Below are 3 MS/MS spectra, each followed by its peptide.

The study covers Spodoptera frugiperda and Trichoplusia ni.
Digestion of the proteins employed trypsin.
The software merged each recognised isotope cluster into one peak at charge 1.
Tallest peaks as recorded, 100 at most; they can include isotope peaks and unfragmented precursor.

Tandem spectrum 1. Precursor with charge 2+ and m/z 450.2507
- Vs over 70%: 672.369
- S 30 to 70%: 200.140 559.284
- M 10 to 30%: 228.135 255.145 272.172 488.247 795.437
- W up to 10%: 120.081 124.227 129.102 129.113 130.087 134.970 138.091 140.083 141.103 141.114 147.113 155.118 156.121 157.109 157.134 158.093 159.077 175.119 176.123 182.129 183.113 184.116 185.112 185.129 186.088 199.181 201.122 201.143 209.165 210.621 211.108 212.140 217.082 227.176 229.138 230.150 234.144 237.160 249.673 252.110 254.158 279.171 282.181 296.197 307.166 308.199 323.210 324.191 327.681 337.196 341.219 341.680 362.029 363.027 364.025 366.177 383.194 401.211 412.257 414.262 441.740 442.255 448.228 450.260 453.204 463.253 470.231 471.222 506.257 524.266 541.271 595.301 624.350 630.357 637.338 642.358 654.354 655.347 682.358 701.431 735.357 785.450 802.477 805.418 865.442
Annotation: 672.369 = y6; 200.140 = a2; 559.284 = y5; 272.172 = y2; 228.135 = b2; 488.247 = y4; 255.145 = y2-NH3; 201.143 = a2 13C; 341.219 = b3; 175.119 = y1; 655.347 = y6-NH3; 401.211 = y3; 541.271 = y5-H2O; 229.138 = b2 13C; 654.354 = y6-H2O; 199.181 = int(IL-CO); 185.129 = int(LA); 785.450 = y7; 324.191 = b3-NH3; 157.134 = int(LA-CO); 323.210 = b3-H2O; 211.108 = b2-NH3; 227.176 = int(IL); 158.093 = y1-NH3; 471.222 = y4-NH3; 441.740 = prec-NH3(2+); 327.681 = y6-H2O(2+); 217.082 = int(SE); 159.077 = int(AS); 470.231 = y4-H2O; 157.109 = y1-H2O; 412.257 = b4; 176.123 = y1 13C; 129.113 = Imm-R
Sequence: NILASEPR 0.99
Explained intensity: 86%

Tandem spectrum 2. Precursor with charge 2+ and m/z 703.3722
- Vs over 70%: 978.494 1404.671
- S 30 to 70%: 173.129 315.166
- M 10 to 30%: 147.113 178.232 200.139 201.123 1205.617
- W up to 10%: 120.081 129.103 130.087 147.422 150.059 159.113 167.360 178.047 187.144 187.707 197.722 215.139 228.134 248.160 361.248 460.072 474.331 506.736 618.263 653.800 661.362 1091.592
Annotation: 978.494 = y8; 173.129 = a2; 315.166 = b3; 201.123 = b2; 200.139 = int(LN-CO); 1205.617 = y10; 147.113 = y1; 1091.592 = y9; 187.144 = int(LT-CO); 129.103 = y1-H2O; 228.134 = int(LN); 248.160 = y2; 361.248 = y3; 474.331 = y4; 130.087 = y1-NH3; 215.139 = int(LT)
Sequence: SLNISQC[Carbamidomethyl]ELLTK 0.99
Explained intensity: 67%

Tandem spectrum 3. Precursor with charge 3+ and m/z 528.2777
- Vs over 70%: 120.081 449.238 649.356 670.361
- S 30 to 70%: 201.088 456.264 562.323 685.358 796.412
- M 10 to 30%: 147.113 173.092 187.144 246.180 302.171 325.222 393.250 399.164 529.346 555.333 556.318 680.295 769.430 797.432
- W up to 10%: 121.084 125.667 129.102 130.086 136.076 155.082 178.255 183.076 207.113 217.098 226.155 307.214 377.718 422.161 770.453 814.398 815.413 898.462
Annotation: 120.081 = Imm-F; 670.361 = b6; 456.264 = b4; 685.358 = y5; 393.250 = y3; 147.113 = y1; 556.318 = y4; 246.180 = y2; 325.222 = b3; 769.430 = b7; 555.333 = b5; 814.398 = y6; 136.076 = Imm-Y; 307.214 = b3-H2O; 129.102 = y1-H2O; 130.086 = y1-NH3; 226.155 = b2; 898.462 = b8; 121.084 = Imm-F 13C
Sequence: KPVMVDVEEYFVK 0.99
Explained intensity: 46%